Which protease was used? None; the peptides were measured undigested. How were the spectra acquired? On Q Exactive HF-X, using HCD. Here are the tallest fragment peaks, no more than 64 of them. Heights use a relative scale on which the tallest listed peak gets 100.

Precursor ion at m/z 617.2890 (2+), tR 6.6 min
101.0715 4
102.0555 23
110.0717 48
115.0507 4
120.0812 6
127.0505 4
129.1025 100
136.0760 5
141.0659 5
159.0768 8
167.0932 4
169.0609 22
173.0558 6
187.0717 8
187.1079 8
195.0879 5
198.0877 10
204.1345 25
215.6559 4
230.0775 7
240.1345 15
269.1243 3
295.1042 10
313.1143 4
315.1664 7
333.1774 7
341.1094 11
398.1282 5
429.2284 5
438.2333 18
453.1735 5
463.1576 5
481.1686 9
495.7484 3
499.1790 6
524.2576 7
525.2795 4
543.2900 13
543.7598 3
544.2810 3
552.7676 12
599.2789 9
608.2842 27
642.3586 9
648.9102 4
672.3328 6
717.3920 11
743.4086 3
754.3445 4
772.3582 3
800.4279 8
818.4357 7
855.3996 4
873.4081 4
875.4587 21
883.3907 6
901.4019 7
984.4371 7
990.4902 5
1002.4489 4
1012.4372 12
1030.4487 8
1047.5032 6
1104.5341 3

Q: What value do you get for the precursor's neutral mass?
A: By the relation M = (m/z − 1.00728) × 2, M is 1232.563 Da.

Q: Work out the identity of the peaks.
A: 204.1345 y(2) | 333.1774 y(3) | 717.3920 y(6) | 818.4357 y(7) | 875.4587 y(8) | 438.2333 y(8) 2+ | 990.4902 y(9) | 495.7484 y(9) 2+ | 1047.5032 y(10) | 524.2576 y(10) 2+ | 1104.5341 y(11) | 552.7676 y(11) 2+ | 187.0717 b(2) | 772.3582 b(8) | 901.4019 b(9) | 1030.4487 b(10) | 187.1079 y(2)-NH3 | 315.1664 y(3)-H2O | 800.4279 y(7)-H2O | 429.2284 y(8)-H2O 2+ | 543.7598 y(11)-H2O 2+ | 169.0609 b(2)-H2O | 341.1094 b(4)-H2O | 398.1282 b(5)-H2O | 499.1790 b(6)-H2O | 754.3445 b(8)-H2O | 883.3907 b(9)-H2O | 1012.4372 b(10)-H2O | 102.0555 a(1) | 159.0768 a(2) | 873.4081 a(9) | 1002.4489 a(10) | 608.2842 precursor-H2O 2+ | 115.0507 internal-GG | 173.0558 internal-GD | 230.0775 internal-GGD | 543.2900 internal-REEK

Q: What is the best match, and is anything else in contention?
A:
#1 EGGDGTVREEKG | near certain, 99%

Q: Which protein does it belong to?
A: Uncharacterized protein (HERILL_LOCUS137, A0A7R8YL45), residues 47 to 58.

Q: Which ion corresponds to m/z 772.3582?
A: The ion observed at m/z 772.3582 is b(8). It represents the first 8 residues (EGGDGTVR), charge 1+.